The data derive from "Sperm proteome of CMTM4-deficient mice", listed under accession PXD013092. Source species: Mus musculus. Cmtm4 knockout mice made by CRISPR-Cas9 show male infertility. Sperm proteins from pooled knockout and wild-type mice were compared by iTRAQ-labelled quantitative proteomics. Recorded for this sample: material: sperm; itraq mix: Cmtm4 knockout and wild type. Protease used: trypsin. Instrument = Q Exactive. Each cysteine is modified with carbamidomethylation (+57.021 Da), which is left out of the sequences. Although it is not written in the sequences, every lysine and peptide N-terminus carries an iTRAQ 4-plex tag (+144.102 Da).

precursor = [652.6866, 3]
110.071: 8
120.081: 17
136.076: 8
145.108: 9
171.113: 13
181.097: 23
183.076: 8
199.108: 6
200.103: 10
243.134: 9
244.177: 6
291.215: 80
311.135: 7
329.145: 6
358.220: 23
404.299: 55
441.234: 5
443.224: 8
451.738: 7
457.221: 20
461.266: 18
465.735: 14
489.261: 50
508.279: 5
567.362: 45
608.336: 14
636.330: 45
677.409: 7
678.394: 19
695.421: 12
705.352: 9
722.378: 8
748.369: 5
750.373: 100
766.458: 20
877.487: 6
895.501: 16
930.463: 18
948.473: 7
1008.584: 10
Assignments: F immonium = 120.081; Y immonium = 136.076; whole tag = 145.108; int PT-28 = 171.113; int PT-18 = 181.097; int PT = 199.108; int AQ = 200.103; int LE = 243.134; b1 = 244.177; y1 = 291.215; int EAQ-18 = 311.135; int EAQ = 329.145; b2 = 358.220; y2 = 404.299; int PTLE = 441.234; a3 = 461.266; b3 = 489.261; y3 = 567.362; a4 = 608.336; b4 = 636.330; y4-18 = 677.409; y4-17 = 678.394; y4 = 695.421; a5 = 722.378; b5 = 750.373; y5 = 766.458; y6-18 = 877.487; y6 = 895.501; b7-18 = 930.463; b7 = 948.473; y7 = 1008.584
Peptide: VNMFNPTLEAQYIK 99%
Elemental formula: C84[13C]6H142N20[15N]2O24S
Calculated monoisotopic mass: 1955.0430 Da
Error: -2.6 ppm
Share of listed intensity explained: 89%
Backbone bonds with an ion: 12 of 13
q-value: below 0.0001
Protein's organism: Mus musculus
Precursor neutral mass: 1955.038 Da
Residues the ladder does not order: P6-T7